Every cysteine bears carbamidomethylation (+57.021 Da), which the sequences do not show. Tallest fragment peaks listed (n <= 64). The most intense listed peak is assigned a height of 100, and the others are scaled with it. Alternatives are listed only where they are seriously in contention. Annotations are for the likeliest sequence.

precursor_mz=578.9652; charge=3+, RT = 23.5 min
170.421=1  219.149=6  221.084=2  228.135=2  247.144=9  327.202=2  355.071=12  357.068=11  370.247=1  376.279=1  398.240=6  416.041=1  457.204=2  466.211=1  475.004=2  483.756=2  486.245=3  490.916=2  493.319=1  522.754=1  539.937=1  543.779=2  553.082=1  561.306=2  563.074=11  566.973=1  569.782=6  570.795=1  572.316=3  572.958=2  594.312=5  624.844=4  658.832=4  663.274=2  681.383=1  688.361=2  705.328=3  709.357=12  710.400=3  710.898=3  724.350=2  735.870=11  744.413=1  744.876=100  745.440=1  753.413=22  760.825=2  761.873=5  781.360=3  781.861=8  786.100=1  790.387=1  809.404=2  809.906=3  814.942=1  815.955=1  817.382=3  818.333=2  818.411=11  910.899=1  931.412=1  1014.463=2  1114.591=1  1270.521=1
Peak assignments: 790.387 y7 | 594.312 y12²⁺ | 658.832 y13²⁺ +E | 709.357 y14²⁺ +T | 744.876 y15²⁺ +A | 818.411 y16²⁺ +F | 247.144 b2 +VF | 735.870 y15-H2O²⁺ | 809.404 y16-H2O²⁺ | 219.149 a2 | 572.958 prec-H2O³⁺ | 228.135 internal-VGA | 327.202 internal-LGVG | 809.906 y16-H2O²⁺ iso1
Top hit: VFATEGALGVGASHQYK
Match confidence: 90%
Chemical formula: C78H119N21O24 | Theoretical neutral mass: 1733.8737 Da | Precursor error: +0.0 ppm | Source protein: Probable branched-chain-amino-acid aminotransferase (ilvE, P63512) | Cleavage: one end was not made by the enzyme

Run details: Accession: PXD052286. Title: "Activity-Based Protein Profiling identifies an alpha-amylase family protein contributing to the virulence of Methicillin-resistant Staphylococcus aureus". The sample originates from Staphylococcus aureus. The sample: strain: USA300 JE2; material: cells; medium: tryptic soy agar with 100 mM MgCl2; time: 24 h growth; extract: streptavidin enrichment of probe-labelled proteins. enzyme=trypsin. Recorded with CID fragmentation (instrument: LTQ Orbitrap).